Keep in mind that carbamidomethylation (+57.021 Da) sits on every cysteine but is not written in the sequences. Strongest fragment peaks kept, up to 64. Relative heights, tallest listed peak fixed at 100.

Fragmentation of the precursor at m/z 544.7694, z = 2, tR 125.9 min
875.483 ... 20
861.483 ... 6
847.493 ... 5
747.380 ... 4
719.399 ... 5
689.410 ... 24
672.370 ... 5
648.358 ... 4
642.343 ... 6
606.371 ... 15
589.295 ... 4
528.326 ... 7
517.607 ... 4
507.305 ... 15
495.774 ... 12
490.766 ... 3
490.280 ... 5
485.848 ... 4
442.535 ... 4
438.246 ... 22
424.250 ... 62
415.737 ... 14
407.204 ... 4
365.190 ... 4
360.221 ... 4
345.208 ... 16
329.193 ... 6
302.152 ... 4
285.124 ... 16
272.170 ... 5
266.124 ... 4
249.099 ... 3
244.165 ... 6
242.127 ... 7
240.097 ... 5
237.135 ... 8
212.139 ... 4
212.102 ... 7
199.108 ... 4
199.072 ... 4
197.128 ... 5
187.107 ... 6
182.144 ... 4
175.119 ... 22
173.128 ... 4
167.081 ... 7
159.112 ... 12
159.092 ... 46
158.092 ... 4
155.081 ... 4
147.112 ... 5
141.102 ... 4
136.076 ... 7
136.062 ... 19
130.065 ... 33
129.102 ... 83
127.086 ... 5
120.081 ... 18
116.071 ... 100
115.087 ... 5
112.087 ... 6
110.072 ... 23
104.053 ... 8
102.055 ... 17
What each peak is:
  116.07 y1 +P
  302.15 y2 +W
  507.31 b4
  606.37 b5 +V
  490.28 b4-NH3
  689.41 b6-H3PO4
  345.21 b6-H3PO4^2
  875.48 b7-H3PO4
  438.25 b7-H3PO4^2
  495.77 p-H3PO4^2
  365.19 internal QHV
  110.07 Imm-H
  159.09 Imm-W
ID: KIQHVT(ph)WP
Conf.: confident, 99%
PTMs: phosphorylation on T6; Calculated mass: 1087.5216 Da; Mass error: +2.4 ppm; Intensity explained: 38%; Cleavages seen: 4 of 7; Species: Homo sapiens; Neutral mass: 1087.524 Da

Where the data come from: The sample material stems from Homo sapiens. Experimental condition: health: multiple myeloma; strain: AMO-1; extract: phosphopeptide enrichment (Fe3+-IMAC). enzyme=trypsin. MS/MS on Q Exactive Plus, fragmentation by HCD.